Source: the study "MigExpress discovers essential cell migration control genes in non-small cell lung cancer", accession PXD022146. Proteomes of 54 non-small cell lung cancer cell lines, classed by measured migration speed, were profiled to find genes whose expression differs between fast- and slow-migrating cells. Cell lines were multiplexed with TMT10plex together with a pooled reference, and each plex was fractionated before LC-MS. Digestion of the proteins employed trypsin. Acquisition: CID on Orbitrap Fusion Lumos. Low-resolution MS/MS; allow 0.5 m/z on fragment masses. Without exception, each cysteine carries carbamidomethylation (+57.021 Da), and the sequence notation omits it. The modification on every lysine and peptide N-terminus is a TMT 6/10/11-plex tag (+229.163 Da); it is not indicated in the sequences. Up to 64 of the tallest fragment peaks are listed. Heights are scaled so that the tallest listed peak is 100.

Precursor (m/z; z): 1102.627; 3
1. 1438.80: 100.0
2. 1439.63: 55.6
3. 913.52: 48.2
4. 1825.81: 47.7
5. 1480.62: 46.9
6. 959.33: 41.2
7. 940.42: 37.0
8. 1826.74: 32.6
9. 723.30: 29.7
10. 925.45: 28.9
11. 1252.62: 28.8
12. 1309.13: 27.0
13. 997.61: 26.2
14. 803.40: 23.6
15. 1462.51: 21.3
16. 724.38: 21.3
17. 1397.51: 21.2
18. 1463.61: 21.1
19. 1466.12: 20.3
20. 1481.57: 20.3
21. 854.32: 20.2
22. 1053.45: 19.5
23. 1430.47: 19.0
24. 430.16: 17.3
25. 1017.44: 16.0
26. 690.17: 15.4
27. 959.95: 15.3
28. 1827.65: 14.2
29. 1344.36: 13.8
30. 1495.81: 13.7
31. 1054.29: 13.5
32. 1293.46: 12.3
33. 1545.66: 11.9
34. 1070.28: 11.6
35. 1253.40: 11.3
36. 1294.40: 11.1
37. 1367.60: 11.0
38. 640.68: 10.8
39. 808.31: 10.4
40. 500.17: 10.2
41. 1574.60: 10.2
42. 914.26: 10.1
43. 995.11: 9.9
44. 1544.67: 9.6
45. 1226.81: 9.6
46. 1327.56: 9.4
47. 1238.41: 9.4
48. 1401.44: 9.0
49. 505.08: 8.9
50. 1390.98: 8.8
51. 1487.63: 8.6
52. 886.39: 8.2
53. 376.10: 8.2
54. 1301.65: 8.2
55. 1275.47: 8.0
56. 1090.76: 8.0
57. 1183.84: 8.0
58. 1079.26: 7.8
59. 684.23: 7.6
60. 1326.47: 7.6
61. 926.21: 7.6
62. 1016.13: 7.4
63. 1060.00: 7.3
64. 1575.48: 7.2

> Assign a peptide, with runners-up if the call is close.
SLPPVMAQNLSIPLAFACLLHLANEK, 99%

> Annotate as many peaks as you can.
{"y24²⁺": 1438.80, "y14²⁺": 913.52, "y14": 1825.81, "b12": 1480.62, "y24³⁺": 959.33, "y6": 940.42, "y14 isotope": 1826.74, "b5": 723.30, "b7": 925.45, "a10 or b21²⁺": 1252.62, "b22²⁺": 1309.13, "y5": 803.40, "y10": 1397.51, "b25²⁺": 1466.12, "b12 isotope": 1481.57, "b6": 854.32, "y7 or b8": 1053.45, "b2": 430.16, "y4": 690.17, "b23²⁺": 1344.36, "y25²⁺": 1495.81, "y17²⁺ or b18²⁺": 1070.28, "b11": 1367.60, "y12²⁺": 808.31, "y11": 1544.67, "y20²⁺": 1226.81, "b24²⁺": 1401.44, "y2": 505.08, "y1": 376.10, "b20²⁺": 1183.84, "b11²⁺": 684.23, "y9": 1326.47}

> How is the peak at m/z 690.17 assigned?
The peak at m/z 690.17 is assigned to y4, which represents the last 4 residues (ANEK), charge 1+.

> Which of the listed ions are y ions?
y1, y2, y4, y5, y6, y9, y10, y11, y12, y14, y20, y24 and y25.

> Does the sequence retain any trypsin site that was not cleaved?
Missed sites: 0.

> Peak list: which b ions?
b2, b5, b6, b7, b11, b12, b20, b22, b23, b24 and b25.